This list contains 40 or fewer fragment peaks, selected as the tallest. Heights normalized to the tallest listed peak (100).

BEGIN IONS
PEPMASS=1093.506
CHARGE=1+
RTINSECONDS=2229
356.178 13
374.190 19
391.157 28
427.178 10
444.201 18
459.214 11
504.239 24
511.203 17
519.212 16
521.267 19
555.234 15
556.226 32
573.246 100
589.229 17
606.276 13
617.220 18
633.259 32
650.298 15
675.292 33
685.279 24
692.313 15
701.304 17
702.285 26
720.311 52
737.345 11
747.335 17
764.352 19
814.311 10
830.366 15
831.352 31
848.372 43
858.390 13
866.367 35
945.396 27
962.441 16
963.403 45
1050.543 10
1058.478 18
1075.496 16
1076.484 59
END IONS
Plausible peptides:
  DTINEFQNL (confident)
PTMs: none; Chemical formula: C47H72N12O18; Calculated mass: 1092.5088 Da; Share of listed intensity explained: 59%; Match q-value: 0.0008; Protein: Kinesin-like protein KIF20B (KIF20B, Q96Q89); Position in protein: 778-786; Species: Homo sapiens; Measured neutral mass: 1092.499 Da
Identified fragments:
ion	m/z
y4	521.27
y5	650.30
y6	764.35
b4	444.20
b5	573.25
b6	720.31
b7	848.37
y4-NH3	504.24
y6-NH3	747.34
b4-NH3	427.18
b5-H2O	555.23
b5-NH3	556.23
b7-H2O	830.37
b7-NH3	831.35
b8-NH3	945.40
a6	692.31
precursor-H2O	1075.50
precursor-NH3	1076.48
int NEF	391.16
int NEFQ	519.21

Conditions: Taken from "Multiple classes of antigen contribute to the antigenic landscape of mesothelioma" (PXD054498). Source species: Homo sapiens. The study maps the HLA class I immunopeptidome of mesothelioma to find candidate vaccine antigens such as cancer-testis antigens, endogenous retrovirus peptides and modified peptides. This deposit holds four pleural effusion cell samples, one per patient with epithelioid mesothelioma, each analysed once; there is no control group. Pleural effusion cells lysed; HLA class I complexes immunoprecipitated with W6/32 on Protein A resin, eluted with 10% acetic acid, filtered through a 5 kDa cutoff; Evosep One Whisper 20 SPD, timsTOF Pro 2 DDA with iRT peptides. Enzyme field: none; sample not digested. The peptides were measured on Bruker Daltonics timsTOF series.